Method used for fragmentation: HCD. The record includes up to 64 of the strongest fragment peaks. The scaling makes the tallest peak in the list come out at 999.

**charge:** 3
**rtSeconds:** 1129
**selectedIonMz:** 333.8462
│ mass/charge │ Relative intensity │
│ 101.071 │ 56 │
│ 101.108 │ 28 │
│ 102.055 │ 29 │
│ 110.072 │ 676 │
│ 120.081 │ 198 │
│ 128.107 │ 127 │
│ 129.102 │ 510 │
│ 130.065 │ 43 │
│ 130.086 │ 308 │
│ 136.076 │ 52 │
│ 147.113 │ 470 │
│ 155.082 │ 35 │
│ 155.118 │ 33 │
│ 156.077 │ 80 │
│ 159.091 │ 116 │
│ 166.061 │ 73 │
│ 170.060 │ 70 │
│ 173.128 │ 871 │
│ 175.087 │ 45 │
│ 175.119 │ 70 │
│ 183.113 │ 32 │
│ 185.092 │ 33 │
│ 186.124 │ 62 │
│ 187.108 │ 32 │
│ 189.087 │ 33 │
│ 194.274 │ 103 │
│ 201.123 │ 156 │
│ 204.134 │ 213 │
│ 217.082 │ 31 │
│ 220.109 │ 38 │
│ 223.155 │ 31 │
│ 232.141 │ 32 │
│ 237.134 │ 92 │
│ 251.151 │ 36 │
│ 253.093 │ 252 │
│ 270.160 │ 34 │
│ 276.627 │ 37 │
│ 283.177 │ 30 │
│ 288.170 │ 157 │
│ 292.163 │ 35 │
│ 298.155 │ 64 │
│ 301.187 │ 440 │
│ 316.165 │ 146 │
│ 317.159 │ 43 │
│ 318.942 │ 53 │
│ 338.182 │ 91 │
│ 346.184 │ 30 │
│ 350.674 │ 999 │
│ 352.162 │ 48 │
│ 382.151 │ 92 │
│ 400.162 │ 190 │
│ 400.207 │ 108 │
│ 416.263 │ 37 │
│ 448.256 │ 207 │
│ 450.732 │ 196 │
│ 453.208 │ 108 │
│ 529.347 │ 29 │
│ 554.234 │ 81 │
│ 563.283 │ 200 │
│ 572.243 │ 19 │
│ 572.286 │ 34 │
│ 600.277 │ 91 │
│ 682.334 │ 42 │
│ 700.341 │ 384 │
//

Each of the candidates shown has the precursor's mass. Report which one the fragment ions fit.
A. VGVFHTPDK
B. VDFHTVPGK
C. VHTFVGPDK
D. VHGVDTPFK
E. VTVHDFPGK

Answer: E (VTVHDFPGK). Totals of matched b and y ions: 2 for A, 6 for B, 4 for C, 3 for D and 10 for E.

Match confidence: confident, 99%
Ions assigned: 350.674 y6 2+, 173.128 a2, 110.072 immonium H, 129.102 y1-H2O, 147.113 y1, 301.187 y3, 700.341 y6, 130.086 y1-NH3, 253.093 internal HD, 204.134 y2, 448.256 y4, 563.283 y5, 120.081 immonium F, 450.732 y8 2+, 400.162 internal HDF, 201.123 b2, 400.207 y7 2+, 453.208 internal TVHD, 237.134 internal VH, 338.182 internal TVH, 186.124 y2-H2O, 352.162 internal VHD, 682.334 y6-H2O, 155.082 internal PG, 183.113 b2-H2O, 187.108 y2-NH3, 283.177 y3-H2O, 101.108 immonium K